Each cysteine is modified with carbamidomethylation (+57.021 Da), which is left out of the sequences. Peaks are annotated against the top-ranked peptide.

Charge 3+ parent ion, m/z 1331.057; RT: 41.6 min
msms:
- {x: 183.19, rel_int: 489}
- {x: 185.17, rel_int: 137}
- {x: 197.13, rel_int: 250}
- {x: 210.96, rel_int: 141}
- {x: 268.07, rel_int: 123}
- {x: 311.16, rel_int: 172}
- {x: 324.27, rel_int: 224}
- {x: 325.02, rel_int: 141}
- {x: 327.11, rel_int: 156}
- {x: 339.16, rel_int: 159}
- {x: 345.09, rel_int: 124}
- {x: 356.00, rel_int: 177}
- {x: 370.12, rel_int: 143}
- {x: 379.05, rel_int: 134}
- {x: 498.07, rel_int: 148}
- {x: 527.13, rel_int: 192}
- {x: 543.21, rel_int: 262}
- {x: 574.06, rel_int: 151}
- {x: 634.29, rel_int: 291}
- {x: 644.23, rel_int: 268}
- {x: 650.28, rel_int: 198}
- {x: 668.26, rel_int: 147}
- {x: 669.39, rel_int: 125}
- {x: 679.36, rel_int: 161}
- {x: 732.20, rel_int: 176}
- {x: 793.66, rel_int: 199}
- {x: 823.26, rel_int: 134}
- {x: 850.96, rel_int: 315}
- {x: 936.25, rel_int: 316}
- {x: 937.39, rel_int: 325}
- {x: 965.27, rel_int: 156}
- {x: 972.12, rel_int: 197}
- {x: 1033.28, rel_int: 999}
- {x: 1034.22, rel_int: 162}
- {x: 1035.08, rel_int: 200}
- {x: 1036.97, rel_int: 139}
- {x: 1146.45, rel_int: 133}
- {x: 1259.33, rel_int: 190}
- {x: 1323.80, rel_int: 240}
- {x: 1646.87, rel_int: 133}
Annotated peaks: {"y5": 543.21, "y6": 644.23, "b2": 210.96, "b6(2+)": 268.07, "b7": 634.29, "b10": 936.25, "b12": 1146.45, "b13": 1259.33, "b17(2+)": 850.96, "a2": 183.19, "a4": 379.05, "b11 or y20(2+)": 1033.28}
Putative peptide: IPPVGAVSSQPLIQTDPLIPIGAPVMANADWVVTPADLK
Confidence in the match: 60%

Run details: Species in the dataset: Drosophila melanogaster and Homo sapiens. Recorded for this sample: strain: S2. The digestion used trypsin. For these measurements the instrument was Orbitrap Fusion. Low-resolution MS/MS; allow 0.5 m/z on fragment masses.